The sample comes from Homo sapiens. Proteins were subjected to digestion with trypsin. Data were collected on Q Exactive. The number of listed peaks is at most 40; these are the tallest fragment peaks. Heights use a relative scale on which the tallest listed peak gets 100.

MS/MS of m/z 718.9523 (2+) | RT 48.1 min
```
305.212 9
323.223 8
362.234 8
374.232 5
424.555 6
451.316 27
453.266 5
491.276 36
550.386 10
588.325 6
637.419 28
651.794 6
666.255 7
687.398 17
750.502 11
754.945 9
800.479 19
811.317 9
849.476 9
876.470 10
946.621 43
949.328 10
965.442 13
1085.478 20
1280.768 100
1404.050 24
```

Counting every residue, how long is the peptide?
Residue count: 8.

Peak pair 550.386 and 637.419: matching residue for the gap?
Peak-to-peak difference 87.033; matches serine (S), residue mass 87.032.

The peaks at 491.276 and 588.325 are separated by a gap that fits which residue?
Here the gap is 97.049, a match for proline (P) with its residue mass of 97.053.

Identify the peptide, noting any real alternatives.
[+304.2071]-GEPVISVK[+304.2071] (99%)

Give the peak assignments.
y1+ 451.32, y2+ 550.39, y3+ 637.42, y4+ 750.50, y6+ 946.62, b1+ 362.23, b2+ 491.28, b3+ 588.33, b4+ 687.40, b5+ 800.48, tag ion 305.21

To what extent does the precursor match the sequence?
Calculation gives m/z 718.9521, hence an error of +0.3 ppm.